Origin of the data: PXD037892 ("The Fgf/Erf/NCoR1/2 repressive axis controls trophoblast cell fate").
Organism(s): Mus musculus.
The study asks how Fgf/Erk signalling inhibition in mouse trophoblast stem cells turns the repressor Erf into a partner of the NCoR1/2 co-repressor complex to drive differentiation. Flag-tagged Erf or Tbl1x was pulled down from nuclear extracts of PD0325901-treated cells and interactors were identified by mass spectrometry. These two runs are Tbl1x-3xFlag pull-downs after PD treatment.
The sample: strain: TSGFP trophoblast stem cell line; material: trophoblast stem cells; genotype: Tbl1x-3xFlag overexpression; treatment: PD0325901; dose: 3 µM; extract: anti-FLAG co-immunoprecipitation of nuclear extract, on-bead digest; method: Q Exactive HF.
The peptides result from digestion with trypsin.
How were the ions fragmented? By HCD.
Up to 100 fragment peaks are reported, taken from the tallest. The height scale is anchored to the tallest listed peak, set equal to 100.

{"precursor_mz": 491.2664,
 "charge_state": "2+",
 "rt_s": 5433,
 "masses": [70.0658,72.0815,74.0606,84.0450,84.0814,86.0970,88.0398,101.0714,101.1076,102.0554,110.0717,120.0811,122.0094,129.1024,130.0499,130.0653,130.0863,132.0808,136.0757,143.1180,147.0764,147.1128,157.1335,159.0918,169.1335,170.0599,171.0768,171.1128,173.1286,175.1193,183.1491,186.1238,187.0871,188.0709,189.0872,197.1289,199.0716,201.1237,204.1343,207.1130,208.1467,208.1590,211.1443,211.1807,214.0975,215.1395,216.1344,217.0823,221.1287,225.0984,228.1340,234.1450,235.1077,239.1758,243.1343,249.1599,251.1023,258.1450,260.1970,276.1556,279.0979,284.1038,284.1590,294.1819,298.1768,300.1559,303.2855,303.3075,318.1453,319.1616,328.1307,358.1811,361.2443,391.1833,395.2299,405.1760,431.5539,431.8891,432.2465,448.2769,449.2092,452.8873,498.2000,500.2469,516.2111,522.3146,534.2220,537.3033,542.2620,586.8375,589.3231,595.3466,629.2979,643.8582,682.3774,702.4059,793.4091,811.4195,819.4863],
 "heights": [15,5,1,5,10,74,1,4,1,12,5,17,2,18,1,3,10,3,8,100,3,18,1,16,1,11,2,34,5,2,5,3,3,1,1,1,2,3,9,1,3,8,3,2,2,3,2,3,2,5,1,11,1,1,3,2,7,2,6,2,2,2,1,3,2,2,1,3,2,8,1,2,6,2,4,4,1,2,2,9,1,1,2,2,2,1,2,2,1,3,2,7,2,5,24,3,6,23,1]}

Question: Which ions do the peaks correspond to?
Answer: immonium T at 74.0606 | immonium E-H2O at 84.0450 | immonium K-NH3 at 84.0814 | immonium L/I at 86.0970 | immonium K at 101.1076 | immonium E at 102.0554 | immonium F at 120.0811 | y1-H2O at 129.1024 | y1-NH3 at 130.0863 | a2 at 143.1180 | y1 at 147.1128 | internal-ST-H2O at 171.0768 | b2 at 171.1128 | internal-ST at 189.0872 | internal-TL-H2O at 197.1289 | internal-ES-H2O at 199.0716 | internal-SF-CO at 207.1130 | internal-TL at 215.1395 | internal-ES at 217.0823 | internal-SF at 235.1077 | internal-LE at 243.1343 | y2 at 260.1970 | y5++ at 298.1768 | b3 at 300.1559 | y3 at 361.2443 | y4 at 448.2769 | y5 at 595.3466 | y6 at 682.3774 | y7-H2O at 793.4091 | y7 at 811.4195

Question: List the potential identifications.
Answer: GLESFSTLK
Estimated confidence: confident
Other contenders: none close

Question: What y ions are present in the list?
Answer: y1, y2, y3, y4, y5, y6 and y7.

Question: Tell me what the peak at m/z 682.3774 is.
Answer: m/z 682.3774 is due to y6, that is, the last 6 residues (SFSTLK), charge 1+.